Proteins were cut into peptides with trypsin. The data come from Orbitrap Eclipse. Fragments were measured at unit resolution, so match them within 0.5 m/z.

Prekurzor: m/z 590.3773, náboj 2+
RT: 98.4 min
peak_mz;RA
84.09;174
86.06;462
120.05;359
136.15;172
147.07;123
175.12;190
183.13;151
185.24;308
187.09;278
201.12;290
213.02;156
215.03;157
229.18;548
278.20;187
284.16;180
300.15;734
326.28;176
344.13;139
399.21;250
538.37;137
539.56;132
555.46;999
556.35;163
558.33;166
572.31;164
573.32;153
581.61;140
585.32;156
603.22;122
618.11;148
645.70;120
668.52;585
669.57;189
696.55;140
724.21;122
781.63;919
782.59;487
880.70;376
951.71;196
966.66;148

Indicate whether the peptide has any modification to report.
None to report.

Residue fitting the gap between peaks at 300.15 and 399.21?
It works out to 99.06, which fits valine (V) (residue mass 99.07).

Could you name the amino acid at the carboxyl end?
Arginine, written R.

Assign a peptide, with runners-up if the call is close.
  DLAVLLPALVR [confident]

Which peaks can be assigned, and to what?
y1 175.12 | y5 555.46 | y5^2+ 278.20 | y6 668.52 | y7 781.63 | y8 880.70 | y9 951.71 | b2 229.18 | b3 300.15 | b4 399.21 | y5-NH3 538.37 | a2 201.12 | p-H2O^2+ 581.61 | imm(L/I) 86.06 | y5 M+1 556.35 | y6 M+1 669.57 | y7 M+1 782.59

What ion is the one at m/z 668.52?
m/z: 668.52 | Ion: y6 | Description: the last 6 residues (LPALVR), charge 1+

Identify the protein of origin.
Uncharacterized protein (TGME49_237840, A0A125YT47), residues 910 to 920.

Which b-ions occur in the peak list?
b2, b3 and b4.